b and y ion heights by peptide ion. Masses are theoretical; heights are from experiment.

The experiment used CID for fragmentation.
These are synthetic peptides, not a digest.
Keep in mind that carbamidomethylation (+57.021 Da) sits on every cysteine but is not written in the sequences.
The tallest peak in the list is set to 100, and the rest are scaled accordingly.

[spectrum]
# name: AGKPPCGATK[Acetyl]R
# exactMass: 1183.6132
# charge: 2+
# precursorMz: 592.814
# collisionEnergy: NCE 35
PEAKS
"257.161","3" b3+
"354.214","3" b4+
"367.684","1" y6++
"416.211","4" y7++
"464.737","100" y8++
"528.785","13" y9++
"557.295","1" y10++
"574.331","5" y5+
"734.361","1" y6+
"831.414","9" y7+
"928.467","48" y8+

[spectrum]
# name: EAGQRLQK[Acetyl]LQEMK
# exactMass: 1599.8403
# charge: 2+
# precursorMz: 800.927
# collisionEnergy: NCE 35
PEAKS
"258.108","5" b3+
"278.153","21" y2+
"386.167","1" b4+
"407.196","9" y3+
"473.755","2" y7++
"477.262","4" b8++
"530.297","2" y8++
"533.804","14" b9++
"535.254","17" y4+
"542.268","19" b5+
"597.833","14" b10++
"608.348","6" y9++
"648.339","32" y5+
"655.352","18" b6+
"662.354","31" b11++
"672.377","16" y10++
"700.888","22" y11++
"727.875","16" b12++
"736.406","81" y12++
"783.411","100" b7+
"818.444","17" y6+
"946.503","11" y7+
"953.516","42" b8+
"1059.587","17" y8+
"1066.600","70" b9+
"1194.659","54" b10+
"1215.688","5" y9+
"1323.702","74" b11+
"1454.742","26" b12+
"1471.805","1" y12+

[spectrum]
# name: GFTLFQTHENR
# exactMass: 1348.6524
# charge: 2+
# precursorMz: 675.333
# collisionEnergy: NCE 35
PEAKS
"205.097","2" b2+
"289.162","23" y2+
"306.145","20" b3+
"392.688","1" y6++
"418.204","21" y3+
"419.229","7" b4+
"466.735","19" b8++
"522.765","31" y8++
"555.263","51" y4+
"566.297","8" b5+
"573.289","58" y9++
"646.823","5" y10++
"656.311","61" y5+
"694.356","3" b6+
"784.370","76" y6+
"795.404","5" b7+
"931.438","100" y7+
"932.462","38" b8+
"1044.522","20" y8+
"1061.505","26" b9+
"1145.570","7" y9+
"1175.548","6" b10+

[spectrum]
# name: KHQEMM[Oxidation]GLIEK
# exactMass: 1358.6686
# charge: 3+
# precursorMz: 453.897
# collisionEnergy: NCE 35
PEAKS
"147.113","12" y1+
"195.123","2" y3++
"262.135","5" b4++
"266.161","13" b2+
"276.155","12" y2+
"280.176","2" y5++
"327.655","18" b5++
"353.694","17" y6++
"389.239","38" y3+
"394.220","8" b3+
"401.173","22" b6++
"419.214","27" y7++
"429.683","13" b7++
"483.735","3" y8++
"486.225","30" b8++
"502.324","10" y4+
"523.262","10" b4+
"542.768","33" b9++
"547.765","18" y9++
"559.345","100" y5+
"607.289","40" b10++
"616.294","18" y10++
"654.303","12" b5+
"706.380","40" y6+
"801.338","2" b6+
"837.421","5" y7+
"971.444","5" b8+

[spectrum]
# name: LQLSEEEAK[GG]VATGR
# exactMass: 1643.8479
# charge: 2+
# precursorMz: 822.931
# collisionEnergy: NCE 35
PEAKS
"232.140","3" y2+
"242.150","14" b2+
"333.188","39" y3+
"355.234","13" b3+
"404.225","88" y4+
"442.266","4" b4+
"473.259","1" y8++
"503.294","100" y5+
"537.781","3" y9++
"571.309","7" b5+
"571.788","5" b9++
"602.302","3" y10++
"621.322","1" b10++
"645.818","18" y11++
"656.841","2" b11++
"700.351","11" b6+
"702.360","96" y12++
"707.365","4" b12++
"745.432","65" y6+
"766.389","86" y13++
"816.469","37" y7+
"829.394","6" b7+
"900.431","23" b8+
"945.511","59" y8+
"1074.554","64" y9+
"1142.569","45" b9+
"1203.596","35" y10+
"1241.637","59" b10+
"1290.628","76" y11+
"1312.674","38" b11+
"1403.713","54" y12+
"1413.722","19" b12+
"1470.743","5" b13+

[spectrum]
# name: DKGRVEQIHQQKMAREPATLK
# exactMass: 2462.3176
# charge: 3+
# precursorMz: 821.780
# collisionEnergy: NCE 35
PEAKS
"361.245","5" y3+
"529.334","36" y5+
"532.286","18" b9++
"596.315","23" b10++
"658.377","5" y6+
"660.344","14" b11++
"685.363","18" b6+
"700.888","18" y12++
"724.392","18" b12++
"769.417","27" y13++
"789.912","14" b13++
"813.421","9" b7+
"885.515","18" y8+
"889.988","14" y15++
"903.481","23" b15++
"926.505","18" b8+
"954.510","14" y16++
"968.003","100" b16++
"1004.044","14" y17++
"1016.556","36" y9+
"1052.047","36" b18++
"1063.564","36" b9+
"1102.571","18" b19++
"1110.605","9" y19++
"1144.651","36" y10+
"1159.113","68" b20++
"1191.623","5" b10+
"1272.709","18" y11+
"1400.768","5" y12+

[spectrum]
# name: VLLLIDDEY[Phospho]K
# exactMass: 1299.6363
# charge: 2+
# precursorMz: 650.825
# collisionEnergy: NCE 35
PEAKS
"213.160","21" b2+
"326.244","41" b3+
"375.123","3" y5++
"390.142","14" y2+
"431.665","2" y6++
"439.328","44" b4+
"488.207","3" y7++
"519.185","9" y3+
"544.749","37" y8++
"552.412","39" b5+
"601.291","16" y9++
"634.212","20" y4+
"667.439","7" b6+
"749.239","98" y5+
"782.466","5" b7+
"862.323","100" y6+
"911.508","9" b8+
"975.407","81" y7+
"1088.491","72" y8+
"1154.538","8" b9+
"1201.575","2" y9+

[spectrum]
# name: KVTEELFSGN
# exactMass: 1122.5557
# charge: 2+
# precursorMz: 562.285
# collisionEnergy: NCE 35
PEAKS
"190.082","11" y2+
"228.171","4" b2+
"277.114","37" y3+
"329.218","6" b3+
"424.183","63" y4+
"458.261","16" b4+
"467.748","4" b8++
"496.258","5" b9++
"537.267","32" y5+
"587.304","30" b5+
"666.309","16" y6+
"700.388","84" b6+
"795.352","9" y7+
"847.456","100" b7+
"896.400","10" y8+
"934.488","37" b8+
"991.509","37" b9+
"995.468","2" y9+

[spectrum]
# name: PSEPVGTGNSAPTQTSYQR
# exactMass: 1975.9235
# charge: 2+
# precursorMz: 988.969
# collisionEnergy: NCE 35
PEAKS
"314.135","2" b3+
"466.241","5" y3+
"510.256","7" b5+
"526.262","4" y9++
"553.273","12" y4+
"654.321","15" y5+
"655.310","3" y12++
"668.325","4" b7+
"725.346","3" b8+
"734.345","1" y14++
"782.379","6" y6+
"783.879","2" y15++
"832.405","94" y16++
"839.389","5" b9+
"883.427","4" y7+
"896.927","8" y17++
"926.421","6" b10+
"940.443","2" y18++
"980.480","100" y8+
"997.458","3" b11+
"1051.517","23" y9+
"1094.511","1" b12+
"1138.549","18" y10+
"1195.559","1" b13+
"1252.592","9" y11+
"1309.613","26" y12+
"1323.618","3" b14+
"1410.661","11" y13+
"1424.665","3" b15+
"1467.682","29" y14+
"1511.697","2" b16+
"1566.751","2" y15+
"1663.803","10" y16+
"1802.819","2" b18+